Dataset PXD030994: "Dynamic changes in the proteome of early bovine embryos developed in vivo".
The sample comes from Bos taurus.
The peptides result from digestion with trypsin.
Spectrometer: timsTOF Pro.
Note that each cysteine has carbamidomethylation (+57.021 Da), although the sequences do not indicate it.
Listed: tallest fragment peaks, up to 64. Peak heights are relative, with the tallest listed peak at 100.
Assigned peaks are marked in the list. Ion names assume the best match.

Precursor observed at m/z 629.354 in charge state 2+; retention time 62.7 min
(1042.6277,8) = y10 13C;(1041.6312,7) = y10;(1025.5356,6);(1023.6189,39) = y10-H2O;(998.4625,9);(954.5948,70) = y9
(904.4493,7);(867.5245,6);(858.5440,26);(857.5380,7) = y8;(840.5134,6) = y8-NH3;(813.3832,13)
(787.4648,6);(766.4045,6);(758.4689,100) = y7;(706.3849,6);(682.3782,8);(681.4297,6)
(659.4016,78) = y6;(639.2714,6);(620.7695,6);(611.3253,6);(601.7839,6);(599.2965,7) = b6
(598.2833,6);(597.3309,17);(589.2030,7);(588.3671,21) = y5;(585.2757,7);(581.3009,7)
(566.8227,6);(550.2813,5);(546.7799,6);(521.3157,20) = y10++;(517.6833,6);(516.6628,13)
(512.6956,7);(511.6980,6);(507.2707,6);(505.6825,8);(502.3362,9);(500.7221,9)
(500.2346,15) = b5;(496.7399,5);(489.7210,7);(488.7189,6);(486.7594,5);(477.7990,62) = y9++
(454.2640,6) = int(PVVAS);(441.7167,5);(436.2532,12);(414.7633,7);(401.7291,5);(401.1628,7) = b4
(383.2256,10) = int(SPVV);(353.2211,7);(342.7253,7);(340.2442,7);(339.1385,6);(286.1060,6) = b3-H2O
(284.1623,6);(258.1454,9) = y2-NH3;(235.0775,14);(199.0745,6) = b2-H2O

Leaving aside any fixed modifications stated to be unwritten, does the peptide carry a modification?
Negative.

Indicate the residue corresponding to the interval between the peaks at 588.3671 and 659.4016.
Peak-to-peak difference 71.0345; matches alanine (A), residue mass 71.0371.

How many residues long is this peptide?
Its length is 12 residues.

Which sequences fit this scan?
{"DTSPVVASLLQK": "99%"}